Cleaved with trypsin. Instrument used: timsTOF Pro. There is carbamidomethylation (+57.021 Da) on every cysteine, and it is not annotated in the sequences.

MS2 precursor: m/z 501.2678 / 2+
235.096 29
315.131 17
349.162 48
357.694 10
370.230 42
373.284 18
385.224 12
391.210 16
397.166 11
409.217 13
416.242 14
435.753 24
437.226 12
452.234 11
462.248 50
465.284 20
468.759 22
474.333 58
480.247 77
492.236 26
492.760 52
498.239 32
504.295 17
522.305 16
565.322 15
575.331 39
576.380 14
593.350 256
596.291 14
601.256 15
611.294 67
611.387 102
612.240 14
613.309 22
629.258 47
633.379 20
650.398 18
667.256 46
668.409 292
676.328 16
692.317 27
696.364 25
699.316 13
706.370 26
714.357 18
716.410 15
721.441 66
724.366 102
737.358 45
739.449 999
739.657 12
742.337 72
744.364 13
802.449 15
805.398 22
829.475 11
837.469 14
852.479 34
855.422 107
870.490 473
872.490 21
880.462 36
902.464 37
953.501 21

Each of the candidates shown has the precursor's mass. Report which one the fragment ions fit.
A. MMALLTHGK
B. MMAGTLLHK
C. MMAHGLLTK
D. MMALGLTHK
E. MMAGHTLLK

E

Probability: 0.99
Peak labels: {"y3": 373.284, "y4": 474.333, "y5": 611.387, "y6": 668.409, "y7": 739.449, "y7++": 370.230, "y8": 870.490, "y8++": 435.753, "b6": 629.258, "b6++": 315.131, "b7": 742.337, "b8": 855.422, "y6-H2O": 650.398, "y7-H2O": 721.441, "y8-H2O": 852.479, "a2": 235.096, "precursor-NH3++": 492.760, "int MAGH": 397.166, "int HTLL": 465.284}